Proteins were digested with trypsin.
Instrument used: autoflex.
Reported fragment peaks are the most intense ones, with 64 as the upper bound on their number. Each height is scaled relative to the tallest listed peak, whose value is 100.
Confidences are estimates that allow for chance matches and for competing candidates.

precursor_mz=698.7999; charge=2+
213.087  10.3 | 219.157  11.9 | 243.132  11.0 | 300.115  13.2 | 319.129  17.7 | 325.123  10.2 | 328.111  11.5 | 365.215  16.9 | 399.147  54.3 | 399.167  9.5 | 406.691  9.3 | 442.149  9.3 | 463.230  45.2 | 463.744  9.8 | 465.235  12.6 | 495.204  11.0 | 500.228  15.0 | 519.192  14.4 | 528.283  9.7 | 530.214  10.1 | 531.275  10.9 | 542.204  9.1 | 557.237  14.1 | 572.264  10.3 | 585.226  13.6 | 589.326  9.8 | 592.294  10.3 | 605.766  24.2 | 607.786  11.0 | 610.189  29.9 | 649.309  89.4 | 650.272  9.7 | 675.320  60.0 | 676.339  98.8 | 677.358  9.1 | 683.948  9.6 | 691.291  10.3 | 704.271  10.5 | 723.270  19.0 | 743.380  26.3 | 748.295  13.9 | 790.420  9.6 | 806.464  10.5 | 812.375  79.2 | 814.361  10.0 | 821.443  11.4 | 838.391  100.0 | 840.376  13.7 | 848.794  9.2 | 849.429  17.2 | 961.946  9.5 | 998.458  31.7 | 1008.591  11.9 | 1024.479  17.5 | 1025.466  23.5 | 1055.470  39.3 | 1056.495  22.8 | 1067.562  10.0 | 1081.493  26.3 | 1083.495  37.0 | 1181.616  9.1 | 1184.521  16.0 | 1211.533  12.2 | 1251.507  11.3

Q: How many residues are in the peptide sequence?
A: Number of residues: 11.

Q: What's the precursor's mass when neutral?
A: A neutral mass of 1395.585 Da follows from (m/z − 1.00728) × 2.

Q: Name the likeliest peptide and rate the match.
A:
* (+26)-ADEGWYWC(cam)GVK: 90%

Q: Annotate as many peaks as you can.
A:
y4	463.230
y5	649.309
y6	812.375
y6^2	406.691
y7	998.458
y8	1055.470
y9	1184.521
y10^2	650.272
b2	213.087
b4	399.147
b5	585.226
b6	748.295
a5	557.237

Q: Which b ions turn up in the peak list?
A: b2, b4, b5 and b6.

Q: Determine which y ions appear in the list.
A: y4, y5, y6, y7, y8, y9 and y10.

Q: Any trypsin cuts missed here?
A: Missed sites: 0.